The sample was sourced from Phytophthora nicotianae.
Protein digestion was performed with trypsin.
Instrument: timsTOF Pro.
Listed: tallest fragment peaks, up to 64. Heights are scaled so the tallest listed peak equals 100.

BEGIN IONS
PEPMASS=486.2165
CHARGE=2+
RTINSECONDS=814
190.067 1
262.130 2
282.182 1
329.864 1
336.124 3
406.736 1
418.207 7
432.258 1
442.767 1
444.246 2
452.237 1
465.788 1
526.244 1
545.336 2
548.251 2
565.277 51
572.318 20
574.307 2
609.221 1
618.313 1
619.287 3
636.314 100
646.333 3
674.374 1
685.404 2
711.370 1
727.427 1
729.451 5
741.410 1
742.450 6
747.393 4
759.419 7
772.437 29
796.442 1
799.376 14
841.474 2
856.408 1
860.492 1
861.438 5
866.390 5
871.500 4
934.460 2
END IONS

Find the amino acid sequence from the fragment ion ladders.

The precursor appears at m/z 486.2165 with charge 2+; its neutral mass is 970.418 Da.

y ladder, read from the C-terminal end, beginning with water plus a proton (19.018):
y? 418.207: +399.189 = an open gap
y? 565.277: +147.070 = F
y? 636.314: +71.037 = A
y? 799.376: +163.062 = Y
y? 856.408: +57.032 = G
From: last y ion; to: whole peptide (MH+); difference: 115.02 = D

That gives DGYAF(399.189 Da); these steps do not settle the rest.

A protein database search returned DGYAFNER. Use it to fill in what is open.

NER weighs 399.187, for the gap of 399.189.
Total: 970.414 Da calculated, 970.418 Da from the precursor.

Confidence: 99%
Matched peaks: b3 336.124 | y3 418.207 | y4-NH3 548.251 | y4 565.277 | y5-NH3 619.287 | y5 636.314 | y6 799.376 | y7 856.408
Likely also present: VVSLPATQR (2+, m/z 485.79): y5 572.318 | y6 685.404 | y7 772.437 | y8 871.500